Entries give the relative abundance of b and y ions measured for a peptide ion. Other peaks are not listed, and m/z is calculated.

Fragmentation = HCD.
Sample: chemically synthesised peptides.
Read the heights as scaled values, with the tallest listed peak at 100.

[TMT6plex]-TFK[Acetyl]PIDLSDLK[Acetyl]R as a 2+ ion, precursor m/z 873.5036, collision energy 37
175.119 : 46 [y_1]
331.218 : 48 [b_1]
345.224 : 8 [y_2]
458.309 : 84 [y_3]
478.286 : 40 [b_2]
573.336 : 6 [y_4]
634.864 : 2 [y_10^2]
648.392 : 100 [b_3]
660.367 : 8 [y_5]
745.445 : 5 [b_4]
773.452 : 98 [y_6]
858.529 : 13 [b_5]
888.479 : 15 [y_7]
973.556 : 37 [b_6]
1001.563 : 5 [y_8]
1086.640 : 6 [b_7]
1098.615 : 80 [y_9]
1268.721 : 13 [y_10]
1288.699 : 18 [b_9]
1401.783 : 4 [b_10]
1415.789 : 17 [y_11]

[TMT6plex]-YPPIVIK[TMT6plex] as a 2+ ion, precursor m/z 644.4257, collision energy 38
376.276 : 43 [y_1]
393.234 : 100 [b_1]
399.786 : 14 [y_5^2]
448.313 : 62 [y_6^2]
489.360 : 39 [y_2]
490.286 : 9 [b_2]
588.428 : 44 [y_3]
700.423 : 6 [b_4]
701.512 : 11 [y_4]
798.565 : 30 [y_5]
895.618 : 79 [y_6]
912.576 : 2 [b_6]

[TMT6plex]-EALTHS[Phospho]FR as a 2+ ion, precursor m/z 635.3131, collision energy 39
175.119 : 100 [y_1]
322.187 : 27 [y_2]
359.213 : 51 [b_1]
430.250 : 30 [b_2]
543.334 : 27 [b_3]
644.382 : 36 [b_4]
781.441 : 7 [b_5]

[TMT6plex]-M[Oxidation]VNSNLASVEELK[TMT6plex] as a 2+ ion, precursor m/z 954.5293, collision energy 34
376.276 : 100 [y_1]
377.206 : 46 [b_1]
476.274 : 18 [b_2]
489.360 : 67 [y_2]
590.317 : 13 [b_3]
618.402 : 50 [y_3]
677.349 : 5 [b_4]
747.445 : 43 [y_4]
791.392 : 14 [b_5]
846.513 : 26 [y_5]
904.476 : 15 [b_6]
933.545 : 61 [y_6]
975.513 : 11 [b_7]
1004.583 : 45 [y_7]
1062.545 : 7 [b_8]
1117.667 : 15 [y_8]
1161.614 : 5 [b_9]
1231.710 : 15 [y_9]
1290.656 : 6 [b_10]
1318.742 : 12 [y_10]
1419.699 : 4 [b_11]
1432.785 : 20 [y_11]
1531.853 : 12 [y_12]

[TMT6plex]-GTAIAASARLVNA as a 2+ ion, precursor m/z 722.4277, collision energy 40
204.098 : 21 [y_2]
287.192 : 39 [b_1]
303.166 : 2 [y_3]
322.198 : 22 [y_6^2]
388.239 : 50 [b_2]
401.233 : 11 [y_8^2]
416.250 : 4 [y_4]
459.276 : 91 [b_3]
514.806 : 59 [b_9^2]
571.348 : 17 [b_10^2]
572.361 : 100 [b_4]
620.882 : 11 [b_11^2]
643.398 : 99 [b_5]
677.904 : 17 [b_12^2]
714.435 : 71 [b_6]
730.421 : 14 [y_7]
801.467 : 59 [b_7]
872.504 : 56 [b_8]
985.579 : 23 [y_10]
1056.616 : 19 [y_11]
1157.664 : 12 [y_12]

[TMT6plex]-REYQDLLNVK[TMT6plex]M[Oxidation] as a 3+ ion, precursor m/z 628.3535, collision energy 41
166.053 : 3 [y_1]
193.639 : 1 [b_1^2]
258.161 : 3 [b_2^2]
339.692 : 2 [b_3^2]
386.271 : 4 [b_1]
403.722 : 5 [b_4^2]
461.235 : 100 [b_5^2]
515.314 : 1 [b_2]
517.777 : 16 [b_6^2]
523.311 : 4 [y_2]
574.319 : 10 [b_7^2]
622.380 : 1 [y_3]
631.341 : 16 [b_8^2]
678.377 : 3 [b_3]
680.875 : 2 [b_9^2]
736.422 : 2 [y_4]
806.436 : 2 [b_4]
849.507 : 3 [y_5]
921.463 : 22 [b_5]
1034.547 : 7 [b_6]
1147.631 : 2 [b_7]
1261.674 : 5 [b_8]
1360.742 : 1 [b_9]

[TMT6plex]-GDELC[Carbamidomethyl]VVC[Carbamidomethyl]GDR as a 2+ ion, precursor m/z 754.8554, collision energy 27
175.119 : 100 [y_1]
287.192 : 9 [b_1]
290.146 : 2 [y_2]
347.167 : 9 [y_3]
402.219 : 54 [b_2]
507.198 : 10 [y_4]
531.261 : 24 [b_3]
606.266 : 7 [y_5]
644.345 : 13 [b_4]
705.335 : 6 [y_6]
804.376 : 17 [b_5]
865.365 : 9 [y_7]
903.444 : 19 [b_6]
978.450 : 10 [y_8]
1002.513 : 19 [b_7]
1107.492 : 18 [y_9]
1162.543 : 5 [b_8]
1219.565 : 1 [b_9]
1222.519 : 3 [y_10]
1334.592 : 20 [b_10]

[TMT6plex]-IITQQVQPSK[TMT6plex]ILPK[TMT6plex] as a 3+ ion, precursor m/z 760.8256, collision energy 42
343.254 : 68 [b_1]
376.276 : 24 [y_1]
456.338 : 38 [b_2]
473.328 : 100 [y_2]
528.881 : 4 [y_5^2]
557.386 : 19 [b_3]
572.397 : 2 [y_6^2]
586.413 : 17 [y_3]
620.923 : 19 [y_7^2]
684.953 : 3 [y_8^2]
685.445 : 21 [b_4]
699.497 : 5 [y_4]
734.487 : 2 [y_9^2]
791.490 : 8 [b_10^2]
813.503 : 28 [b_5]
848.032 : 4 [b_11^2]
904.574 : 2 [b_12^2]
912.572 : 12 [b_6]
913.069 : 2 [y_12^2]
969.611 : 1 [y_13^2]
1040.630 : 11 [b_7]
1056.755 : 1 [y_5]
1143.786 : 1 [y_6]
1240.839 : 6 [y_7]

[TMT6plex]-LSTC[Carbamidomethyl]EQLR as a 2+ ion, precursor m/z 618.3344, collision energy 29
175.119 : 90 [y_1]
343.254 : 76 [b_1]
416.262 : 63 [y_3]
430.286 : 18 [b_2]
531.334 : 17 [b_3]
545.304 : 3 [y_4]
691.365 : 41 [b_4]
705.335 : 6 [y_5]
806.383 : 22 [y_6]
820.407 : 82 [b_5]
893.415 : 100 [y_7]
948.466 : 90 [b_6]
1061.550 : 68 [b_7]

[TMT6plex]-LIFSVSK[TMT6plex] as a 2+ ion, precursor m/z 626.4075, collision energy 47
343.254 : 100 [b_1]
376.276 : 19 [y_1]
456.338 : 38 [b_2]
463.308 : 31 [y_2]
562.376 : 9 [y_3]
603.407 : 18 [b_3]
649.408 : 12 [y_4]
690.439 : 14 [b_4]
789.507 : 2 [b_5]
796.477 : 10 [y_5]
909.561 : 3 [y_6]

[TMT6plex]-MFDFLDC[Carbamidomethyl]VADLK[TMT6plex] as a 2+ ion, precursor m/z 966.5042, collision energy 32
361.211 : 29 [b_1]
376.276 : 34 [y_1]
489.360 : 100 [y_2]
508.279 : 16 [b_2]
604.387 : 19 [y_3]
623.306 : 88 [b_3]
675.424 : 23 [y_4]
770.374 : 22 [b_4]
774.492 : 8 [y_5]
883.459 : 19 [b_5]
934.523 : 42 [y_6]
998.485 : 52 [b_6]
1049.550 : 22 [y_7]
1158.516 : 12 [b_7]
1162.634 : 13 [y_8]
1257.585 : 11 [b_8]
1309.702 : 35 [y_9]
1328.622 : 10 [b_9]
1424.729 : 10 [y_10]
1443.649 : 47 [b_10]
1556.733 : 8 [b_11]
1571.798 : 13 [y_11]

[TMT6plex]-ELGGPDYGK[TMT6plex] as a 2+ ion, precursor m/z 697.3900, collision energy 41
359.213 : 100 [b_1]
376.276 : 35 [y_1]
433.297 : 34 [y_2]
472.297 : 27 [b_2]
529.318 : 28 [b_3]
586.340 : 25 [b_4]
596.361 : 76 [y_3]
711.387 : 11 [y_4]
798.419 : 46 [b_6]
808.440 : 16 [y_5]
865.462 : 12 [y_6]
922.483 : 23 [y_7]
961.483 : 5 [b_7]
1018.504 : 3 [b_8]
1035.567 : 14 [y_8]

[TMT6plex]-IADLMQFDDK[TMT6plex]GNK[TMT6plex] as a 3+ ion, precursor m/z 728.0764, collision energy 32
343.254 : 25 [b_1]
376.276 : 11 [y_1]
414.291 : 10 [b_2]
452.803 : 100 [y_4^2]
490.319 : 3 [y_2]
510.316 : 74 [y_5^2]
529.318 : 48 [b_3]
547.340 : 11 [y_3]
567.830 : 7 [y_6^2]
641.364 : 12 [y_7^2]
642.402 : 14 [b_4]
705.393 : 10 [y_8^2]
770.913 : 14 [y_9^2]
773.443 : 11 [b_5]
818.444 : 9 [b_10^2]
827.455 : 48 [y_10^2]
846.955 : 2 [b_11^2]
884.969 : 11 [y_11^2]
901.501 : 8 [b_6]
903.977 : 6 [b_12^2]
920.487 : 35 [y_12^2]
1019.625 : 2 [y_5]
1048.570 : 2 [b_7]
1134.652 : 3 [y_6]
1163.597 : 17 [b_8]
1278.624 : 18 [b_9]
1281.720 : 3 [y_7]

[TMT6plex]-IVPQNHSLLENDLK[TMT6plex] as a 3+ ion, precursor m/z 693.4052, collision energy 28
343.254 : 6 [b_1]
376.276 : 22 [y_1]
442.323 : 18 [b_2]
459.772 : 43 [b_6^2]
480.782 : 4 [y_6^2]
489.360 : 36 [y_2]
503.288 : 100 [b_7^2]
537.324 : 3 [y_7^2]
559.830 : 74 [b_8^2]
580.840 : 1 [y_8^2]
604.387 : 17 [y_3]
616.372 : 76 [b_9^2]
649.369 : 12 [y_9^2]
667.434 : 9 [b_4]
680.893 : 72 [b_10^2]
706.391 : 4 [y_10^2]
718.430 : 51 [y_4]
737.914 : 13 [b_11^2]
781.477 : 26 [b_5]
795.428 : 35 [b_12^2]
818.946 : 11 [y_12^2]
847.472 : 56 [y_5]
851.970 : 10 [b_13^2]
868.481 : 4 [y_13^2]
918.536 : 5 [b_6]
960.556 : 43 [y_6]
1073.640 : 23 [y_7]
1160.672 : 19 [y_8]